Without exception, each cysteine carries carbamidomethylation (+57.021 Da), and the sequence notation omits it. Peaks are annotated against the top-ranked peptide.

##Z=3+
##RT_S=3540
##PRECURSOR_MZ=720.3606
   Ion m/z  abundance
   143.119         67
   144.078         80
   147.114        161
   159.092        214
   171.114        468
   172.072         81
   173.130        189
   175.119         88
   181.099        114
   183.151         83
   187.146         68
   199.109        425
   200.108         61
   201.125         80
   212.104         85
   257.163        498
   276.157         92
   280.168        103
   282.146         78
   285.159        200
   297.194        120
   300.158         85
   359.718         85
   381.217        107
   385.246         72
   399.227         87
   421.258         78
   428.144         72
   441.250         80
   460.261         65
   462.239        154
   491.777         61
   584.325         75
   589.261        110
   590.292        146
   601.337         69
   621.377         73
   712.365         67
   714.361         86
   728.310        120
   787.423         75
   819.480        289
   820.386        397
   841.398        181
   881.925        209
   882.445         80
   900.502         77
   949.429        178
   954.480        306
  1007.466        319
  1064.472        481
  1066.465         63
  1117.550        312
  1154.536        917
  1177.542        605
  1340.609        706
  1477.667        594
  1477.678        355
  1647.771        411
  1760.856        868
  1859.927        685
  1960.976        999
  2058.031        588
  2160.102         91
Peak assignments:
y1: 147.114
y2: 276.157
y3: 462.239
y4: 590.292
y6: 820.386
y7: 949.429
y8: 1064.472
y9: 1177.542
y10: 1340.609
y11: 1477.667
y13: 1647.771
y14: 1760.856
y15: 1859.927
y16: 1960.976
y17: 2058.031
b2: 199.109
b3: 300.158
b4: 399.227
b8: 819.480
b9 2+: 491.777
b2-H2O: 181.099
b3-H2O: 282.146
b4-H2O: 381.217
a2: 171.114
precursor-H2O 3+: 714.361
int(TV-CO): 173.130
int(TV): 201.125
int(TVIA): 385.246
int(IAVH): 421.258
Imm-W: 159.092
Putative IDs:
  TPTVIAVHYLDETEQWEK: 99%
Modifications: none
Elemental formula: C98H147N23O32
Mass error: +0.8 ppm
Share of listed intensity explained: 64%
Bond coverage: 15 of 17
Source protein: Complement C3 (C3, P01024)
Residues: 1019-1036
Neutral mass: 2158.060 Da
Specificity: one end was not made by the enzyme

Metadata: Organism(s): Homo sapiens. Recorded for this sample: material: laser-microdissected glomeruli (FFPE kidney biopsy); clinical group: C3 glomerulonephritis. The digestion used trypsin.